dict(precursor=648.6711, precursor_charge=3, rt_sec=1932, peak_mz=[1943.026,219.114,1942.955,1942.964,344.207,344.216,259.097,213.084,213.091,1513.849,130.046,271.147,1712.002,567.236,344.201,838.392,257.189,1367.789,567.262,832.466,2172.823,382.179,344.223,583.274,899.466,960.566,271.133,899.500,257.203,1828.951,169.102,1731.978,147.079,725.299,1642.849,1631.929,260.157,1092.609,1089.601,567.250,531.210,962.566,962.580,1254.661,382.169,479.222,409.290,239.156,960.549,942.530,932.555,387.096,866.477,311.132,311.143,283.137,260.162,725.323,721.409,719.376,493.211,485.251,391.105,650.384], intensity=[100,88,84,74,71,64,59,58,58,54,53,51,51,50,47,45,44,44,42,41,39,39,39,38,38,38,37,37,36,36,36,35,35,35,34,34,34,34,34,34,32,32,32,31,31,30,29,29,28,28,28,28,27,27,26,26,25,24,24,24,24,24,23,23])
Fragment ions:
mz,ion
130.046,y1-NH3
147.079,y1
213.084,b2
260.162,y2
382.179,int AFY
725.299,b6
838.392,b7
866.477,y14²⁺
899.466,b15²⁺
960.549,y8-H2O
1089.601,y9-NH3
1513.849,y12
1642.849,y13-H2O
1731.978,y14
1828.951,y15
Call: DPAFYMLKGKLQYELQ
Estimated confidence: 90%
Molecular formula: C91H138N20O25S; Error: +2.7 ppm; Protein: Interleukin-21 receptor (IL21R, Q9HBE5); Protein's organism: Homo sapiens; Measured neutral mass: 1942.991 Da; Order taken from the database: A3-F4, Y5-M6, K8-E14

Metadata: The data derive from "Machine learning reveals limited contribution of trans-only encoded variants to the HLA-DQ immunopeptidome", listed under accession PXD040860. Taxonomy: Homo sapiens. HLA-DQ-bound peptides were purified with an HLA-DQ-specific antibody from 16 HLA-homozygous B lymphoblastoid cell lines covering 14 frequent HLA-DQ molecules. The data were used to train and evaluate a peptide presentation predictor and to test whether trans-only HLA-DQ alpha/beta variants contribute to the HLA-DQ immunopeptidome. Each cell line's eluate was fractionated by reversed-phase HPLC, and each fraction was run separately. Measurement was carried out with no protease digestion. Note that the instrument was TripleTOF 5600.